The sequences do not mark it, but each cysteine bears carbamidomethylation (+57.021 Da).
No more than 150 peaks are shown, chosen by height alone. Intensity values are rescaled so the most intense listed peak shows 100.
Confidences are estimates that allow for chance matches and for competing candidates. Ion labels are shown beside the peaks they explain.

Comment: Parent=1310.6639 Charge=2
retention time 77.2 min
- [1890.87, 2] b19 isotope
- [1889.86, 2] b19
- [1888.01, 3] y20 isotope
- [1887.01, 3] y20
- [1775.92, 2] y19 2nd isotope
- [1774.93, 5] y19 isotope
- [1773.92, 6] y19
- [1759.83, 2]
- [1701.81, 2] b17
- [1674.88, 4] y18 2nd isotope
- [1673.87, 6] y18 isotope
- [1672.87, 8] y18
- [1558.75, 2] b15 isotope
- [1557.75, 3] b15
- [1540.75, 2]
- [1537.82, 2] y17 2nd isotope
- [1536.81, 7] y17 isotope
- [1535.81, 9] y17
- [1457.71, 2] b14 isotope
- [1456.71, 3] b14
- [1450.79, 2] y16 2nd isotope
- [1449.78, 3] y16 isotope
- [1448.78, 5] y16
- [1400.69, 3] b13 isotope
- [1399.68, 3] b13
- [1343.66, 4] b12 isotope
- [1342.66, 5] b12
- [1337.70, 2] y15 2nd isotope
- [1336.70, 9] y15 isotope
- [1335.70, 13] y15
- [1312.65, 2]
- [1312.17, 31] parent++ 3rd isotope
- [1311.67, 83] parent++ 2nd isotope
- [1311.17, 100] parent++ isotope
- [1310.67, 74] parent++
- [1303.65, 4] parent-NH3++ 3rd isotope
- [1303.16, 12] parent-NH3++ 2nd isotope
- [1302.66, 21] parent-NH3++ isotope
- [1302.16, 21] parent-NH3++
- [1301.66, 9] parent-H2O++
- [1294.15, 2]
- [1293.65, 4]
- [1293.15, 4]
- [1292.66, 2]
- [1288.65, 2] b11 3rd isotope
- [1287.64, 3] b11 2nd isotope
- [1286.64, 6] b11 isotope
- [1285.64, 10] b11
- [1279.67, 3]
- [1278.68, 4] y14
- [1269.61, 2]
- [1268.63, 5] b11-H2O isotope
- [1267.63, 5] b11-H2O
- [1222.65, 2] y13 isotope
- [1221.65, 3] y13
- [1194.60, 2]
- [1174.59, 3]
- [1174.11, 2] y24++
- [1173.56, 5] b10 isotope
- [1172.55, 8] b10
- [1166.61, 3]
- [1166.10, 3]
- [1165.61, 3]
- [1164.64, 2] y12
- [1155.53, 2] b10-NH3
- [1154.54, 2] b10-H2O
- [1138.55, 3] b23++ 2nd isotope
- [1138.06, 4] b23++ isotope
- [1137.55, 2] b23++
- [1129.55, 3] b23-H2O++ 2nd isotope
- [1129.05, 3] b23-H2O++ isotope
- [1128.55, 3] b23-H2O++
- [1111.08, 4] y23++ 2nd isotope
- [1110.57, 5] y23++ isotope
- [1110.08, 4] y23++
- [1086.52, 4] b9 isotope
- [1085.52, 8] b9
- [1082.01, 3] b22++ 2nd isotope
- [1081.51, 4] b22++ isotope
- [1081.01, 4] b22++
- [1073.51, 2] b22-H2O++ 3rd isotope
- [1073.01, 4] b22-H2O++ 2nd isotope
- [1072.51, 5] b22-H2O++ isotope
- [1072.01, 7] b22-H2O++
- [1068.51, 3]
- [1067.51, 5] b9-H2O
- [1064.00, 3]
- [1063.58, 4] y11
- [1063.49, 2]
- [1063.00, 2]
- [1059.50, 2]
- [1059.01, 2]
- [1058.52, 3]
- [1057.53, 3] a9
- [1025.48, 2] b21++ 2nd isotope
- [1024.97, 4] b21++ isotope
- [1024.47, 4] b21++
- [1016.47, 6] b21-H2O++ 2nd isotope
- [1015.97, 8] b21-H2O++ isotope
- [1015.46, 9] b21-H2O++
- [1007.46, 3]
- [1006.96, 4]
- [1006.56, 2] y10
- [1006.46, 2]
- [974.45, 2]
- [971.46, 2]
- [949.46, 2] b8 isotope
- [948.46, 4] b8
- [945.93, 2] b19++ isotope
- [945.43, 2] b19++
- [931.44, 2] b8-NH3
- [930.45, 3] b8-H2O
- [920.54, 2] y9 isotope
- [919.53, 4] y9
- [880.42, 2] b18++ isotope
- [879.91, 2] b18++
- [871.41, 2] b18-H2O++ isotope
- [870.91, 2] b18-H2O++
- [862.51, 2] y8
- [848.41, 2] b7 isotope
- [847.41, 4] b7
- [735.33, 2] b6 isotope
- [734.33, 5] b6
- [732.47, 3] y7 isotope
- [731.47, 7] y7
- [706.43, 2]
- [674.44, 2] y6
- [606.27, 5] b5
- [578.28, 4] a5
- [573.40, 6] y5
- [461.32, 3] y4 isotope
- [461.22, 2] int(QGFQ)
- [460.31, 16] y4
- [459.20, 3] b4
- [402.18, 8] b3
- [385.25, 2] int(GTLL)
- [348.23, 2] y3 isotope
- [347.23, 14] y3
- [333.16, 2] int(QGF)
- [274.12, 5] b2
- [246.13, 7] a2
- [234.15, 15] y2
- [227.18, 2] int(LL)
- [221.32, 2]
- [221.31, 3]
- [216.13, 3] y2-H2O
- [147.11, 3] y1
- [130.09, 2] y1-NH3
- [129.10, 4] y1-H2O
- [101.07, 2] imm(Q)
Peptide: CLQGFQLTHSLGGGTGSGMGTLLLSK
Probability: 0.50
Not ruled out: CLQGFQLTHSLGGGTGSGMGTLLISK 0.50
These differ only by I and L, which have the same mass.
Measured neutral mass: 2619.313 Da

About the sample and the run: Derived from Homo sapiens. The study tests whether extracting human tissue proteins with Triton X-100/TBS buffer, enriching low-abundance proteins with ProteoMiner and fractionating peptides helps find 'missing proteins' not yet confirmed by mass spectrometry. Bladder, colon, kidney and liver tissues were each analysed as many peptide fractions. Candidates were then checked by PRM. The technique used to fragment the peptides was HCD.